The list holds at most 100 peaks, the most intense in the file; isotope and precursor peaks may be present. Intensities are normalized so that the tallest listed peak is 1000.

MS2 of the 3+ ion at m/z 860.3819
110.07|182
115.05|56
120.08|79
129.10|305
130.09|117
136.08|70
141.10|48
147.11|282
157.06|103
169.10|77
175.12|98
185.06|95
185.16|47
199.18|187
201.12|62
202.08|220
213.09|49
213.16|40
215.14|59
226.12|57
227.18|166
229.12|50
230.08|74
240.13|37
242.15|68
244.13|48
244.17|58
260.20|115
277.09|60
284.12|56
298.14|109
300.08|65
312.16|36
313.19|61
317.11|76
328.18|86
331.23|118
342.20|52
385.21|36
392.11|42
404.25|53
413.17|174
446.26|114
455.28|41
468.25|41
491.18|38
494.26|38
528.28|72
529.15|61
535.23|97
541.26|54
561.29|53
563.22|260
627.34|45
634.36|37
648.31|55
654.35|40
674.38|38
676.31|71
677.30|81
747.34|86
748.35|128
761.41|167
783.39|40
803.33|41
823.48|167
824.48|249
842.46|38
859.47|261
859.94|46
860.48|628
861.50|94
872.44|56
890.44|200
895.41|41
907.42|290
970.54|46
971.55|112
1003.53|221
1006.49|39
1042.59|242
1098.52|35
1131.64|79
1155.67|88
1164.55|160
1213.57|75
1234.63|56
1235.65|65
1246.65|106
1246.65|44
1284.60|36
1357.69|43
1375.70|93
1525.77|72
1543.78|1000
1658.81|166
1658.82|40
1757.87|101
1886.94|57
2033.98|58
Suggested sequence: SNDNDM(+15.99)EVDPAEDKLESLDDALK
Confidence: high
Mods: oxidation on M6 | Theoretical neutral mass: 2578.1228 Da | Share of listed intensity explained: 43% | Cleavages seen: 19 of 22 | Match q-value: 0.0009 | From protein: (E3-independent) E2 ubiquitin-conjugating enzyme isoform X1 (LOC118264048, A0A9R0EGC7) | Taxon: Spodoptera frugiperda | Observed mass: 2578.124 Da | Residues the ladder does not order: S1-N2, N4-D5, P10-A11
Fragment assignments:
y(1)+ 147.11
y(2)+ 260.20
y(3)+ 331.23
y(4)+ 446.26
y(5)+ 561.29
y(6)+ 674.38
y(7)+ 761.41
y(8)+ 890.44
y(9)+ 1003.53
y(10)+ 1131.64
y(11)+ 1246.65
y(12)+ 1375.70
y(14)+ 1543.78
y(15)+ 1658.81
y(16)+ 1757.87
y(17)+ 1886.94
y(18)+ 2033.98
b(2)+ 202.08
b(3)+ 317.11
y(1)-H2O+ 129.10
y(1)-NH3+ 130.09
y(8)-H2O+ 872.44
y(12)-H2O+ 1357.69
y(14)-H2O+ 1525.77
b(2)-NH3+ 185.06
b(3)-NH3+ 300.08
b(5)-NH3+ 529.15
internal-DPA 284.12
internal-PAE 298.14
internal-VDP 312.16
internal-DM(+15.99)E 392.11
internal-DPAE 413.17
internal-DM(+15.99)EV 491.18
internal-PAEDK 541.26
internal-PAEDKL 654.35

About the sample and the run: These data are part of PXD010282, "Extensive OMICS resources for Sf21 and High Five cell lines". The study's record names Spodoptera frugiperda and Trichoplusia ni. Sample details: strain: Sf21; material: cells; extract: tryptic peptides, high pH reversed-phase prefractionated; method: MaxQuant Andromeda peak list, HCD FTMS. Peptides were generated by digestion with trypsin. Peaks come from MaxQuant's processed lists, in which most multiply charged fragments are given as 1+.